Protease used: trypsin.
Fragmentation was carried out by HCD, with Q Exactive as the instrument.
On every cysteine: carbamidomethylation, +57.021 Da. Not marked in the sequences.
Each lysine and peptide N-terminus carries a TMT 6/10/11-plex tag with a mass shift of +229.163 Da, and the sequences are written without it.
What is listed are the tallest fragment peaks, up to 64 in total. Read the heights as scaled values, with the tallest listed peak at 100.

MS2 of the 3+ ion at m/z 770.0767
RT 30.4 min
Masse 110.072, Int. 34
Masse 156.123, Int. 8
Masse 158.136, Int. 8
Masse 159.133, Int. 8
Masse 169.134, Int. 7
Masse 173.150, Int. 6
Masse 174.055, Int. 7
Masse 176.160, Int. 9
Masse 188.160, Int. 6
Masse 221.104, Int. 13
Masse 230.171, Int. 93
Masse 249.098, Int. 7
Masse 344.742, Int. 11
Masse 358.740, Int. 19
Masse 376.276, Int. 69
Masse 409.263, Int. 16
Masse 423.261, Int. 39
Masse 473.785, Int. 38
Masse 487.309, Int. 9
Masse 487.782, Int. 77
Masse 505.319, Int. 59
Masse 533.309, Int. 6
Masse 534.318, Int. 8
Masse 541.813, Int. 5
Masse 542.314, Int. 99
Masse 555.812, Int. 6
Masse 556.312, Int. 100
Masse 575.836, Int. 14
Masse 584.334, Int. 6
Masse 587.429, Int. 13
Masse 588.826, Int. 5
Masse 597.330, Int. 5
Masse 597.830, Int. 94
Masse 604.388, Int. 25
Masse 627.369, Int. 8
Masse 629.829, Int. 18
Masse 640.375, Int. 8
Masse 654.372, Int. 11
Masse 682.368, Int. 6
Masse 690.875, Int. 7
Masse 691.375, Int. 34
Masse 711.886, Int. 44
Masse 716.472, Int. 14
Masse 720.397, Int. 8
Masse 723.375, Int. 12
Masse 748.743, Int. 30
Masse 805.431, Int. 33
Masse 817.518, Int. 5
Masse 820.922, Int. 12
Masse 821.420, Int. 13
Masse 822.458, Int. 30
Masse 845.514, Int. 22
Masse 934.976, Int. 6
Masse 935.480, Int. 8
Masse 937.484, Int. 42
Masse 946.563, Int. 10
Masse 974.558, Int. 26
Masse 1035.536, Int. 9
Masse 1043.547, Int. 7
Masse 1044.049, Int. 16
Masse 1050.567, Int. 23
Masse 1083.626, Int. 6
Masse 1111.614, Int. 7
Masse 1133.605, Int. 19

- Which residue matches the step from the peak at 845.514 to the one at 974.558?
  The peaks are 129.044 apart, matching glutamate (E) with residue mass 129.043.

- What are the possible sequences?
  KEEEHM[+15.9949]IDW[+31.9898]VEK - 0.90

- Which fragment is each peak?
  110.07 (imm. H) | 230.17 (tag ion) | 358.74 (b2++) | 376.28 (y1) | 423.26 (b3++) | 487.31 (y2-H2O) | 487.78 (b4++) | 505.32 (y2) | 556.31 (b5++) | 587.43 (b1) | 604.39 (y3) | 629.83 (b6++) | 716.47 (b2) | 748.74 (p-CH4SO+++) | 805.43 (y4-NH3) | 817.52 (a3) | 822.46 (y4) | 845.51 (b3) | 937.48 (y5) | 946.56 (a4) | 974.56 (b4) | 1050.57 (y6) | 1083.63 (a5) | 1111.61 (b5) | 1133.61 (y7-CH4SO)